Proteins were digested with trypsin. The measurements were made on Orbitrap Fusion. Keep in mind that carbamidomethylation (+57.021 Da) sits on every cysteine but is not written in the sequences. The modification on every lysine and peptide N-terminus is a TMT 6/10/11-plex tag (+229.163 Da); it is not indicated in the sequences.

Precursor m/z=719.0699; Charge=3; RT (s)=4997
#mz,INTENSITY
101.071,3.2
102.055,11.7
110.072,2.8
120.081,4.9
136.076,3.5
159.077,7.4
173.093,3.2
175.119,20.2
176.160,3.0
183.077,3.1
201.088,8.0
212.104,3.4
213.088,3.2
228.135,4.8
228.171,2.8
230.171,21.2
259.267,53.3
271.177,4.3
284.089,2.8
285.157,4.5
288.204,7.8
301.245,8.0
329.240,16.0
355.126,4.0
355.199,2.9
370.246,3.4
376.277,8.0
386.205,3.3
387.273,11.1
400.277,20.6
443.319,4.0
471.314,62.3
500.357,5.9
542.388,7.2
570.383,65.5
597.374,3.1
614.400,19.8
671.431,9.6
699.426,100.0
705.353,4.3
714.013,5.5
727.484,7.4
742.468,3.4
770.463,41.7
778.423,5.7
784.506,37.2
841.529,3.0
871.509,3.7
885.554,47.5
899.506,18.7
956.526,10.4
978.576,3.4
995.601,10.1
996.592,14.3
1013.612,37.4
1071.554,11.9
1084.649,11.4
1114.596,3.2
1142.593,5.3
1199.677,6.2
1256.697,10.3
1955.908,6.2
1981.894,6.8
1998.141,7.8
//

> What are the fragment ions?
101.07 -> immonium Q, 102.06 -> immonium E, 159.08 -> int(TG), 173.09 -> int(EA-CO), 175.12 -> y1, 183.08 -> int(EA-H2O), 201.09 -> int(EA), 228.14 -> int(IN), 230.17 -> intact tag, 271.18 -> y2-NH3, 285.16 -> int(GIN), 288.20 -> y2, 301.25 -> a1, 329.24 -> b1, 370.25 -> y3-NH3, 386.21 -> int(TGIN), 387.27 -> y3, 400.28 -> b2, 443.32 -> a3, 471.31 -> b3, 500.36 -> y4, 542.39 -> a4, 570.38 -> b4, 597.37 -> y5-NH3, 614.40 -> y5, 671.43 -> a5, 699.43 -> b5, 727.48 -> y6, 742.47 -> a6, 770.46 -> b6, 784.51 -> y7, 871.51 -> a7, 885.55 -> y8, 899.51 -> b7, 956.53 -> b8, 995.60 -> y9-H2O, 996.59 -> y9-NH3, 1013.61 -> y9, 1071.55 -> b9, 1084.65 -> y10, 1114.60 -> a10, 1142.59 -> b10, 1199.68 -> y11, 1256.70 -> y12

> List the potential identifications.
VAAVEAEGDAQTGINIVLR
Probability: 99%